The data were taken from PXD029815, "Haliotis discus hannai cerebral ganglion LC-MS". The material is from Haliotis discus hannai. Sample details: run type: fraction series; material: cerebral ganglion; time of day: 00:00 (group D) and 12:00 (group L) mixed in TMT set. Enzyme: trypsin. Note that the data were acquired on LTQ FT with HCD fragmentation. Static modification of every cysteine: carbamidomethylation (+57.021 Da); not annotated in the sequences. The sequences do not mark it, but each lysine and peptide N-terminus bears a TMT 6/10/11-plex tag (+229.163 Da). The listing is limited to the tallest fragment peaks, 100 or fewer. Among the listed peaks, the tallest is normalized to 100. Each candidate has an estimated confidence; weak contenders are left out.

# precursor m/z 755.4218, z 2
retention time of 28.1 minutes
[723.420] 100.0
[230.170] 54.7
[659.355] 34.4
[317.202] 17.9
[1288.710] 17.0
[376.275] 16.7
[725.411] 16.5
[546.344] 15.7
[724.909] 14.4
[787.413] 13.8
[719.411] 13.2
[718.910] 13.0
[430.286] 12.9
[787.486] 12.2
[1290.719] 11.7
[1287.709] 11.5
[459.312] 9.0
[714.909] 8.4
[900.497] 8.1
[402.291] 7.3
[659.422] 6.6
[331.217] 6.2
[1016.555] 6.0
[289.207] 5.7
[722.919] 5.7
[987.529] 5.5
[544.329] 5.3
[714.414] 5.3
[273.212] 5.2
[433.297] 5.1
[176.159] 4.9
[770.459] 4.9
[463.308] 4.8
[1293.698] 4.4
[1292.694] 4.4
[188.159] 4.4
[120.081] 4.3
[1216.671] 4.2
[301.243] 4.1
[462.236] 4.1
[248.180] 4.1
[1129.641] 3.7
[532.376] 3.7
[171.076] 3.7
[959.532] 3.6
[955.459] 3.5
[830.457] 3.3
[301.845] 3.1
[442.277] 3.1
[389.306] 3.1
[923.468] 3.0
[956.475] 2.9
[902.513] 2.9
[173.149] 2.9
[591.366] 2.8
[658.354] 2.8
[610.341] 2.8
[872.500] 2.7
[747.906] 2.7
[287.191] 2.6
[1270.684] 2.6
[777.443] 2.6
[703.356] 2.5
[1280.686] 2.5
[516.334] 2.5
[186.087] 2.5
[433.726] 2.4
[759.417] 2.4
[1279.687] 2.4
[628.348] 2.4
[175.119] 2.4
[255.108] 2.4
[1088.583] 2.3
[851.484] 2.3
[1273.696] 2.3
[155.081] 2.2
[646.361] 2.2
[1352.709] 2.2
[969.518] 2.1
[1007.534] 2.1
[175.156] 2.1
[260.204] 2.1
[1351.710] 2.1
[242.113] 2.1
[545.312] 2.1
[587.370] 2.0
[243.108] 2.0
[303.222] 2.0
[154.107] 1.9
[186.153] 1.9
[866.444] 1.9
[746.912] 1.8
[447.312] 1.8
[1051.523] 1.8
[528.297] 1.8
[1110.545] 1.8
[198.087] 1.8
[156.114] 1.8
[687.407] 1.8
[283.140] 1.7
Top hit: SINDQLSM[Oxidation]K (confidence 99%)
Modifications: oxidation on M8
Theoretical neutral mass: 1508.8274 Da
Share of listed intensity explained: 53%
Backbone bonds with an ion: 8 of 8
From protein: Paramyosin (A0A286QYA2)
Residues: 789-797
Cleavage: one end was not made by the enzyme
Order not shown by the fragments: none
Assigned peaks: 376.275 is y1, 610.341 is y3, 723.420 is y4, 851.484 is y5, 317.202 is b1, 430.286 is b2, 544.329 is b3, 659.355 is b4, 787.413 is b5, 900.497 is b6, 987.529 is b7, 459.312 is y2-CH4SO, 546.344 is y3-CH4SO, 787.486 is y5-CH4SO, 902.513 is y6-CH4SO, 1016.555 is y7-CH4SO, 1129.641 is y8-CH4SO, 969.518 is b7-H2O, 289.207 is a1, 402.291 is a2, 516.334 is a3, 759.417 is a5, 872.500 is a6, 959.532 is a7, 746.912 is parent-NH3++, 230.170 is tag ion